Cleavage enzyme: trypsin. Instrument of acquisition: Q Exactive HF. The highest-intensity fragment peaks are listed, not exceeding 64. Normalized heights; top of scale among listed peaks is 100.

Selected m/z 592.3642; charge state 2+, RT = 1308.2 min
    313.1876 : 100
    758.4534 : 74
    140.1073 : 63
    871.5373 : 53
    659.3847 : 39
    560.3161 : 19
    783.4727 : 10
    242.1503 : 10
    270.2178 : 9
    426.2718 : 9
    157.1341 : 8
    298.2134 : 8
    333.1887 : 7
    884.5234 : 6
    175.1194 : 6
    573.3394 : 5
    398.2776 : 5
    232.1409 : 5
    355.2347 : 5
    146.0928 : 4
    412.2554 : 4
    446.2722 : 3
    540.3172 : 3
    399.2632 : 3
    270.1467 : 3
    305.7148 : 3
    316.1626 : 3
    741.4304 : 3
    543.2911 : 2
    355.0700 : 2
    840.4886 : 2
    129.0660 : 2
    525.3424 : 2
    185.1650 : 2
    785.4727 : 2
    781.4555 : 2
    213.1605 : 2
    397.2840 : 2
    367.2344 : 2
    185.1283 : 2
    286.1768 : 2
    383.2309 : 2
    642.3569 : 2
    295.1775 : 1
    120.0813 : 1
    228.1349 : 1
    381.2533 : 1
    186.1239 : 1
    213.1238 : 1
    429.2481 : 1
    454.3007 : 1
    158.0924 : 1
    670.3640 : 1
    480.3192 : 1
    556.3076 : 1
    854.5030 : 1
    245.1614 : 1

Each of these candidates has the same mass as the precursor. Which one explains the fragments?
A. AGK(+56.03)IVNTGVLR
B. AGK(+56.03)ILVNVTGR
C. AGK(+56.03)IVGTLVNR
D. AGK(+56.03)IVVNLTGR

D, i.e. AGK(+56.03)IVVNLTGR. Number of matched b and y ions: 8 for A, 8 for B, 8 for C and 12 for D.

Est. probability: 0.90
Assigned peaks: b2 (129.0660); y1-NH3 (158.0924); y1 (175.1194); internal-IV-CO (185.1650); internal-IV (213.1605); internal-NL (228.1349); y2 (232.1409); internal-GK(+56.03) (242.1503); internal-K(+56.03)I-CO (270.2178); b3-H2O (295.1775); internal-K(+56.03)I (298.2134); b3 (313.1876); y3-NH3 (316.1626); y3 (333.1887); internal-GK(+56.03)I (355.2347); internal-K(+56.03)IV (397.2840); a4 (398.2776); b4 (426.2718); y4-NH3 (429.2481); y4 (446.2722); internal-GK(+56.03)IV (454.3007); b5 (525.3424); y5-NH3 (543.2911); y5 (560.3161); y6-NH3 (642.3569); y6 (659.3847); y7-NH3 (741.4304); y7 (758.4534); y8-NH3 (854.5030); y8 (871.5373)